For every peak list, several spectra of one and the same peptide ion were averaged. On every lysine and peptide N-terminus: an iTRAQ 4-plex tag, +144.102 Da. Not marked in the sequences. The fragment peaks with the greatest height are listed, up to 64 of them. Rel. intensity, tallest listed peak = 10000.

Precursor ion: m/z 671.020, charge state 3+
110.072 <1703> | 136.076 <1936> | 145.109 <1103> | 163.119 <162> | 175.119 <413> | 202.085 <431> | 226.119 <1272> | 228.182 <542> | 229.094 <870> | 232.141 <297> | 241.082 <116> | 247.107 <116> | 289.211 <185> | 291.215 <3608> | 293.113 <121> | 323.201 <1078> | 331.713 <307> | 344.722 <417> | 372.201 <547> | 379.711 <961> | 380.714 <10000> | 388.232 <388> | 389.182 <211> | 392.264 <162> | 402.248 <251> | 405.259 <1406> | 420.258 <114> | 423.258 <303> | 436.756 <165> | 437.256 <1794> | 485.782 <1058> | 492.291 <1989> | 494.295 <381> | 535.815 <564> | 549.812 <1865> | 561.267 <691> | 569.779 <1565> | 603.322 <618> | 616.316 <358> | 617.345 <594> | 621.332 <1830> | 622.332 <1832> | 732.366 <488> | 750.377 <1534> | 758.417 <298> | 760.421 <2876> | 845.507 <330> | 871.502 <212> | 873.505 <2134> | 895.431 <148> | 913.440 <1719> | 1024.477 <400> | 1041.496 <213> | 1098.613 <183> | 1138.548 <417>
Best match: KNNDLPQYEESNK [confident]
Molecular formula: C78[13C]9H139N22[15N]3O29
Explained intensity: 84%
Bonds covered: 10 of 12
Labelled peaks: b4^2+ (380.714); y1 (291.215); b4 (760.421); b5 (873.505); y3 (492.291); immonium Y (136.076); b7^2+ (549.812); b8-18^2+ (622.332); y4 (621.332); b5^2+ (437.256); y6 (913.440); y8^2+ (569.779); y5 (750.377); y2 (405.259); internal PQ (226.119); cleaved tag (145.109); b3^2+ (323.201); b6^2+ (485.782); internal NN (229.094); y8-17^2+ (561.267); y4-18 (603.322); b4-17^2+ (372.201); y5-18 (732.366); internal SN (202.085); y8 (1138.548); y7-17 (1024.477); y2-17 (388.232); a5 (845.507); y7 (1041.496); internal PQY (389.182); b7 (1098.613); y6-18 (895.431); internal YE (293.113)

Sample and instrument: The sample was obtained from Plasmodium falciparum. The spectra were recorded with HCD fragmentation.